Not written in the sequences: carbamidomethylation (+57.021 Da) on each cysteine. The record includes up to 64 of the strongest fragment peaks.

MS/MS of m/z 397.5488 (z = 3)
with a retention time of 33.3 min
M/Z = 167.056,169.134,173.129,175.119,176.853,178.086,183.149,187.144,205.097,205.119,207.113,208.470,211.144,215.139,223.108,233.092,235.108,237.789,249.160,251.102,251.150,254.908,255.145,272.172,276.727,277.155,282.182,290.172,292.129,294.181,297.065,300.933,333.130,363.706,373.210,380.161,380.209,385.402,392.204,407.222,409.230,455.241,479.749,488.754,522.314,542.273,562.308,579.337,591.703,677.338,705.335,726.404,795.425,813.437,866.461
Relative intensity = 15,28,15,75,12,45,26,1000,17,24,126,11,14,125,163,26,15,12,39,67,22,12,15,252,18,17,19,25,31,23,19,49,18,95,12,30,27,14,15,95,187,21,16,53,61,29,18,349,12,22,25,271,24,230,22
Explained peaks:
175.12: y1+ +R
272.17: y2+ +P
409.23: y3+ +H
205.12: y3++
522.31: y4+ +L
579.34: y5+ +G
290.17: y5++
726.40: y6+ +F
363.71: y6++
813.44: y7+ +S
407.22: y7++
488.75: y8++ +Y
215.14: b2+ +TL
255.15: y2-NH3+
392.20: y3-NH3+
562.31: y5-NH3+
795.43: y7-H2O+
479.75: y8-H2O++
187.14: a2+
205.10: internal FG
207.11: internal SF-CO
223.11: internal YS-CO
233.09: internal YS-H2O
235.11: internal SF
249.16: internal LY-CO
251.10: internal YS
251.15: internal LH
277.16: internal LY
292.13: internal SFG
455.24: internal FGLH
Plausible peptides: {"TLYSFGLHPR": 0.99}
Modifications: none; Calculated mass: 1189.6244 Da; Explained intensity: 87%; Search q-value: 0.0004; Neutral mass: 1189.625 Da; Order taken from the database: T1-L2

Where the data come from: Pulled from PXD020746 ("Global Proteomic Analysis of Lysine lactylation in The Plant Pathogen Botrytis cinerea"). The protease used was trypsin. Fragmentation by HCD; spectra measured on Q Exactive HF.